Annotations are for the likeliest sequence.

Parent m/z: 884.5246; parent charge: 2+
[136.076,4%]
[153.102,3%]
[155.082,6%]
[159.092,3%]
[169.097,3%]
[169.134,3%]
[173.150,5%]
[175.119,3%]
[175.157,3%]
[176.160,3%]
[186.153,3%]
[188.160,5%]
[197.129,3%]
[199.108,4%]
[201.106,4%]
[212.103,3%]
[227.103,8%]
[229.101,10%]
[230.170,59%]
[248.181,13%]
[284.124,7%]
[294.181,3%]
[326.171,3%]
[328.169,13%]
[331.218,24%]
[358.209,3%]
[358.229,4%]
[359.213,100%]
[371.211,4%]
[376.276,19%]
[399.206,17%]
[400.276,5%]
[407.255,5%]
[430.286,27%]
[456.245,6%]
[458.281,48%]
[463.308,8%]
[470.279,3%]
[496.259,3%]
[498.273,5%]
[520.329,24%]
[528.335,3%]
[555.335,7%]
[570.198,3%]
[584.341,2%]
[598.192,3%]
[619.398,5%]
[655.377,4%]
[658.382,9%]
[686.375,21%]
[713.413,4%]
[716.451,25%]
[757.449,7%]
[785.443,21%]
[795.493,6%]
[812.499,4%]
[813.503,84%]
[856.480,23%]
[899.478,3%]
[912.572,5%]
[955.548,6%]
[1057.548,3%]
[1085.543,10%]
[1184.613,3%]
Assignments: y1 +K[+229.1629] 376.276 | y2 +S 463.308 | y3 +G 520.329 | y4 +V 619.398 | y5 +P 716.451 | y6 +P 813.503 | y6²⁺ 407.255 | y7 +V 912.572 | b1 +[+229.1629]-E 359.213 | b2 +V 458.281 | b3 +P 555.335 | b4 +M 686.375 | b5 +V 785.443 | b6 +A 856.480 | b7 +V 955.548 | y6-H2O 795.493 | a1 331.218 | a2 430.286 | a4 658.382 | a5 757.449 | internal-VP-CO 169.134 | internal-VP 197.129 | internal-PM-CO 201.106 | internal-PM 229.101 | internal-VPP 294.181 | internal-VPM 328.169 | internal-PMVA 399.206 | internal-PMVAV 498.273 | cleaved tag 230.170
Match: [+229.1629]-EVPMVAVPPVGSK[+229.1629] (99%)
Monoisotopic mass: 1767.0370 Da; Matched intensity: 80%; Backbone bonds with an ion: 12 of 12; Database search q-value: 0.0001; Source protein: Ribosome-binding protein 1 (Rrbp1, Q99PL5); Taxon: Mus musculus; Precursor neutral mass: 1767.035 Da; Stretches of unproven order: none

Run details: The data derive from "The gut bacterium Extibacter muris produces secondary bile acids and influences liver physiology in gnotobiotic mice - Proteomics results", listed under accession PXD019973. In terms of species, the sample is from Mus musculus. Mice were colonized from birth with the minimal microbiota Oligo-MM with or without Extibacter muris and fed a low-fat or high-fat diet for eight weeks. Liver proteomes were measured by TMT-labelled untargeted proteomics to assess the effect of E. muris colonization. Proteolysis was carried out with trypsin. The instrument in this experiment was Q Exactive HF.